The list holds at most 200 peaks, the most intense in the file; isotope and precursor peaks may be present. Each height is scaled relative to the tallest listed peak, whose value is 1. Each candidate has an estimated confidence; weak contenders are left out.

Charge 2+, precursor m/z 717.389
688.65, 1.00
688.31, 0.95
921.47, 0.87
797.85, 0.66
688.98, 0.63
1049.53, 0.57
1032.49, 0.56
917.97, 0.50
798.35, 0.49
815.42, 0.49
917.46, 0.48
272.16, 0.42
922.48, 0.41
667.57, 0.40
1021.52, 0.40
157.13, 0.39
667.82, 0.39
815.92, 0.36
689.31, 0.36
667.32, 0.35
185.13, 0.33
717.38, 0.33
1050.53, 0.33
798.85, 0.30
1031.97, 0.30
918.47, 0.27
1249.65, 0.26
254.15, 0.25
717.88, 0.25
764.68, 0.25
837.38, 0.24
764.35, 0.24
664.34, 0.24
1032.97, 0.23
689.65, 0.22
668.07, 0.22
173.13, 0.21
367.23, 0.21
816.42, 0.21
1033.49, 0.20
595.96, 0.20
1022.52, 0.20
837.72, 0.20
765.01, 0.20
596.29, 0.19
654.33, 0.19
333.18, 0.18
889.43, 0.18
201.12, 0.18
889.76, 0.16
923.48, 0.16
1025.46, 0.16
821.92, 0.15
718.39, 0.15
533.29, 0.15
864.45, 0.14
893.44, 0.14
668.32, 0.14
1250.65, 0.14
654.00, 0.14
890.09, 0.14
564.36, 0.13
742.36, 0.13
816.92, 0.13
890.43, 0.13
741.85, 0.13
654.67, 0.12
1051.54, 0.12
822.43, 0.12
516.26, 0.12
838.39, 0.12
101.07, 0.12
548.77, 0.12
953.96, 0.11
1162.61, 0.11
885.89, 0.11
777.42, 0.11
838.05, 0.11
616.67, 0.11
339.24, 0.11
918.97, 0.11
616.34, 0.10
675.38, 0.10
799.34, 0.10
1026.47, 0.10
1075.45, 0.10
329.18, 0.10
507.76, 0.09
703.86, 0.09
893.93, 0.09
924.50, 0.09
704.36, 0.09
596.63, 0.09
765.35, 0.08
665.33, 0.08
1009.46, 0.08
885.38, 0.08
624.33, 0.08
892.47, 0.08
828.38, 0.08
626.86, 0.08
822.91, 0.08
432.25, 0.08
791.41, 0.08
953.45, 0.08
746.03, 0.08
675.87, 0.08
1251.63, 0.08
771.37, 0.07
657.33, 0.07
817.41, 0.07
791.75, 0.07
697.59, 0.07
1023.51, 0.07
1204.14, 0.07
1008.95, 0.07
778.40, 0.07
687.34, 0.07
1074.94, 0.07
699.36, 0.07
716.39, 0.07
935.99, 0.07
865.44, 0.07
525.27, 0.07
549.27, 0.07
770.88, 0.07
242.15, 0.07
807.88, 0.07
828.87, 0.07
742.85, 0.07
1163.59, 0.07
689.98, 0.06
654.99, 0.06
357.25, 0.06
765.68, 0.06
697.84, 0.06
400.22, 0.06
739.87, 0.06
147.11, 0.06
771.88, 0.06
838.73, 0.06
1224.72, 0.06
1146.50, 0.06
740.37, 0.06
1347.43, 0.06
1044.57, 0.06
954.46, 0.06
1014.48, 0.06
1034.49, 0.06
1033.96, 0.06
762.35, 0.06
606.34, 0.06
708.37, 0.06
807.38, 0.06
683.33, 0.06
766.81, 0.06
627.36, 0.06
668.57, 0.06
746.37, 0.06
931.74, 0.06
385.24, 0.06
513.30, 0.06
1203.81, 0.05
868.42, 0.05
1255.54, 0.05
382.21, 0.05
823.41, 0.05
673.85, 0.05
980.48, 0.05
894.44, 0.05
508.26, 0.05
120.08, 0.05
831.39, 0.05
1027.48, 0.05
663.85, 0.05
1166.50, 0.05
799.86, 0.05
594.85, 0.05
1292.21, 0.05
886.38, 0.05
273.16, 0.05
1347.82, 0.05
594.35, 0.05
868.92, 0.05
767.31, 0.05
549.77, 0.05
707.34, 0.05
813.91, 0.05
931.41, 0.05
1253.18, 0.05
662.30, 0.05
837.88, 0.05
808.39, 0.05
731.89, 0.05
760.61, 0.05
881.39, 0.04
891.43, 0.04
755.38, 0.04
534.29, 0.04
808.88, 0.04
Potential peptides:
* ALSLQGSIMTVGEK, confident, 99%
Modifications: none | Molecular formula: C61H108N16O21S | Theoretical neutral mass: 1432.7596 Da | Share of listed intensity explained: 24% | Backbone bonds with an ion: 11 of 13 | Precursor neutral mass: 1432.763 Da | Order not fixed by the main ion series: A1-L2, G12-E13
Interpreted peaks: 101.07 -> Q immonium | 147.11 -> y1 | 157.13 -> a2 | 185.13 -> b2 | 254.15 -> b3-H2O | 272.16 -> b3 | 273.16 -> b3 isotope | 329.18 -> int. SLQ | 333.18 -> y3 | 357.25 -> a4 | 367.23 -> b4-H2O | 385.24 -> b4 | 432.25 -> y4 | 513.30 -> b5 | 516.26 -> y5-NH3 | 525.27 -> y10 2+ | 533.29 -> y5 | 534.29 -> y5 isotope | 664.34 -> y6 | 708.37 -> p-H2O 2+ | 717.38 -> p 2+ | 717.88 -> p 2+ isotope | 718.39 -> p 2+ 2nd isotope | 777.42 -> y7 | 864.45 -> y8 | 921.47 -> y9 | 922.48 -> y9 isotope | 923.48 -> y9 2nd isotope | 1049.53 -> y10 | 1050.53 -> y10 isotope | 1051.54 -> y10 2nd isotope | 1162.61 -> y11 | 1249.65 -> y12 | 1250.65 -> y12 isotope

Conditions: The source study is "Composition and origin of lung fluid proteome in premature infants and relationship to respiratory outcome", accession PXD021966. Source organism: Homo sapiens. Recorded for this sample: material: tracheal aspirate; clinical group: intubated premature infant with lung injury. The peptides come from proteins digested with trypsin. Which instrument and fragmentation? Q Exactive and HCD.